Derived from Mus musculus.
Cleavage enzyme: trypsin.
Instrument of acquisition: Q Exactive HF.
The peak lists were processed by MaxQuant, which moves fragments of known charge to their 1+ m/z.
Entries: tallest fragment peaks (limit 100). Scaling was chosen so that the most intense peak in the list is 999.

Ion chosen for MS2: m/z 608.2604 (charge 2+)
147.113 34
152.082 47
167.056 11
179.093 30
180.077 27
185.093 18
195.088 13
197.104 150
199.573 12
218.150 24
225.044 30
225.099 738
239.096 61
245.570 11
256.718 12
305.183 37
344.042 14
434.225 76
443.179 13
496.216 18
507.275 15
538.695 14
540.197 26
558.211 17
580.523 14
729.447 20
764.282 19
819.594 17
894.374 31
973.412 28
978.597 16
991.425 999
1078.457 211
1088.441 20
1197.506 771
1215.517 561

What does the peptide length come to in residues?
11 residues.

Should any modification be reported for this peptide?
None.

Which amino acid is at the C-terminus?
Lysine [K].

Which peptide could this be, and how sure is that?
{"HSPTEDDESAK": "99%"}

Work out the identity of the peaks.
147.113 y1, 185.093 SP internal, 197.104 a2, 218.150 y2, 225.099 b2, 305.183 y3, 434.225 y4, 443.179 PTED internal, 496.216 y9 2+, 764.282 b7-H2O, 894.374 y8, 973.412 y9-H2O, 991.425 y9, 1078.457 y10, 1215.517 prec

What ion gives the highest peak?
m/z 991.425 represents y9, namely the last 9 residues (PTEDDESAK), charge 1+.